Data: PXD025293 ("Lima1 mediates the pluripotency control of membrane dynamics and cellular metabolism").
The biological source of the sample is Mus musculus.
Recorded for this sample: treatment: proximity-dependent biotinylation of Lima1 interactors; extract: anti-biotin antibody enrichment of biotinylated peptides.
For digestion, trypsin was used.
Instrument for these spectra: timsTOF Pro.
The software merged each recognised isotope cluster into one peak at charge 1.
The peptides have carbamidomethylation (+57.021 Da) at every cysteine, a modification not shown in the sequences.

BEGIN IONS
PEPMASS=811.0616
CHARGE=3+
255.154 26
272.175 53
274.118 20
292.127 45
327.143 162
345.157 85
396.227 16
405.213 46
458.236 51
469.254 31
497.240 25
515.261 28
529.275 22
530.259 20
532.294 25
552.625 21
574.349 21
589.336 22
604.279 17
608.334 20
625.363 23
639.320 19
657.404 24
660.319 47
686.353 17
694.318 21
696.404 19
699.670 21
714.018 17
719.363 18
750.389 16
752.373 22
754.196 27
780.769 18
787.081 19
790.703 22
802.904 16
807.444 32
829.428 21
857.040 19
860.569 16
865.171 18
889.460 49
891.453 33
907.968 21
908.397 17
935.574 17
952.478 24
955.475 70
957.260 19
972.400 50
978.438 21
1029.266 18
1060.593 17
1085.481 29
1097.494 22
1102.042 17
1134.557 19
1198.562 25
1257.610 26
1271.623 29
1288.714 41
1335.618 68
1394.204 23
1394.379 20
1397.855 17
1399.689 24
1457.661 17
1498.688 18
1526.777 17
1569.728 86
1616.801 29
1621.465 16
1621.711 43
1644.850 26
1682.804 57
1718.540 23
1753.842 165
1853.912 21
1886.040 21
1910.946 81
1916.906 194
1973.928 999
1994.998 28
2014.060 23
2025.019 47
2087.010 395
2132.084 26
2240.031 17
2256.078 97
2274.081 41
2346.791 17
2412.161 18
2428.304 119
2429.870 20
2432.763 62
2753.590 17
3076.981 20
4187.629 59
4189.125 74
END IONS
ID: ASWIGYAIAYHLLEDYEM[Oxidation]AAK
Confidence in the match: confident
Formula: C113H163N25O33S
Calculated monoisotopic mass: 2430.1566 Da
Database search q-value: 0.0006
Protein: N-alpha-acetyltransferase 15, NatA auxiliary subunit (Naa15, Q80UM3)
Location: 149-169
Species: Mus musculus
Order not shown by the fragments: A1-W3, E14-K21
Peak identities: {"internal SW": 274.12, "internal GYA": 292.13, "b3-H2O": 327.14, "b3": 345.16, "internal IGYA": 405.21, "b4": 458.24, "b5": 515.26, "b6-H2O": 660.32, "y8-CH4SO": 908.40, "y8": 972.40, "y9": 1085.48, "y10": 1198.56, "y11-CH4SO": 1271.62, "y11": 1335.62, "y12": 1498.69, "y13": 1569.73, "y14": 1682.80, "y15": 1753.84, "y16": 1916.91, "y17": 1973.93, "y18": 2087.01, "y19-NH3": 2256.08}